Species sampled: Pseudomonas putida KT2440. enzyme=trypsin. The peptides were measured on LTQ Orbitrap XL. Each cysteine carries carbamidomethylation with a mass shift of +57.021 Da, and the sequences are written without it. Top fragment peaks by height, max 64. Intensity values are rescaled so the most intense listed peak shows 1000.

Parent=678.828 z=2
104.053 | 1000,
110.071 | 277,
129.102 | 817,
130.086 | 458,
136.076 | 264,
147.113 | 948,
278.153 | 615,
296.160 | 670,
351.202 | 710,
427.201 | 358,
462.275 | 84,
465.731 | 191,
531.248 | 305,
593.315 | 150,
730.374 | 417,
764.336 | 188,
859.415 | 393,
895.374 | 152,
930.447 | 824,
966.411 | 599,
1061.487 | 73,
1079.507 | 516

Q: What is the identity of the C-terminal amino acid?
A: Lysine [K].

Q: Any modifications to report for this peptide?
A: Yes: cyclisation to pyroglutamate on the N-terminus.

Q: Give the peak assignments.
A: 147.113: y1 +K; 278.153: y2 +M; 462.275: y4 +AL; 593.315: y5 +M; 730.374: y6 +H; 859.415: y7 +E; 930.447: y8 +A; 465.731: y8++; 1061.487: y9 +M; 531.248: y9++; 296.160: b3 +[Gln->pyro-Glu]-QAL; 427.201: b4 +M; 764.336: b7 +AEH; 895.374: b8 +M; 966.411: b9 +A; 1079.507: b10 +L; 129.102: y1-H2O; 130.086: y1-NH3; 104.053: imm M; 110.071: imm H

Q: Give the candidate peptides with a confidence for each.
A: [Gln->pyro-Glu]-QALMAEHMALMK
Match confidence: secure

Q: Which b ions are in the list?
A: b3, b4, b7, b8, b9 and b10.

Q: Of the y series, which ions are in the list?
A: y1, y2, y4, y5, y6, y7, y8 and y9.

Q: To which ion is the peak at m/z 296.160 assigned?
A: The ion b3 gives the peak at m/z 296.160; it corresponds to the first 3 residues (QAL), charge 1+.